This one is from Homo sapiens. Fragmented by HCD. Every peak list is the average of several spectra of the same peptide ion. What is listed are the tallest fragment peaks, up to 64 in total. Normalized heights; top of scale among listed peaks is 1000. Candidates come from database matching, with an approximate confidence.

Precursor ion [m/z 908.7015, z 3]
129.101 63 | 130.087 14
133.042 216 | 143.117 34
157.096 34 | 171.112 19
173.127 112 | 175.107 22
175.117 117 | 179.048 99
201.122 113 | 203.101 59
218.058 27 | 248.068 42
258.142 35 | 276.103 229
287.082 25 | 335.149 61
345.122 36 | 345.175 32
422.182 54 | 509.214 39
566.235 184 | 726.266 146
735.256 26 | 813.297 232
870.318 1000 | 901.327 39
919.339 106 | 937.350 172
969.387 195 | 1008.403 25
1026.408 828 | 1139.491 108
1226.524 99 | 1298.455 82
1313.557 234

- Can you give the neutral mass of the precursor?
  Subtract 1.00728 from the m/z and multiply the result by 3: 2723.083 Da.

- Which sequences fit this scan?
  TTC[Carbamidomethyl]GGGSC[Carbamidomethyl]GVGSC[Carbamidomethyl]GISSLGVGSC[Carbamidomethyl]GSSC[Carbamidomethyl]R [high]

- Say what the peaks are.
  - int. GV-CO, 129.101
- immonium C(cam), 133.042
- int. GI-CO, 143.117
- int. GV, 157.096
- int. GI, 171.112
- int. IS-CO, 173.127
- a2, 175.107
- y1, 175.117
- int. IS, 201.122
- b2, 203.101
- int. C[Carbamidomethyl]G, 218.058
- int. SC[Carbamidomethyl], 248.068
- int. GIS, 258.142
- y2, 335.149
- b3-H2O, 345.122
- int. GISS, 345.175
- y3, 422.182
- y4, 509.214
- y5, 566.235
- y6, 726.266
- y7, 813.297
- y8, 870.318
- b10-H2O, 919.339
- b10, 937.350
- y9, 969.387
- y10-H2O, 1008.403
- y10, 1026.408
- y11, 1139.491
- y12, 1226.524
- b14, 1298.455
- y13, 1313.557

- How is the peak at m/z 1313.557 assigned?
  m/z 1313.557 is labelled y13, which refers to the last 13 residues (SSLGVGSCGSSCR), charge 1+.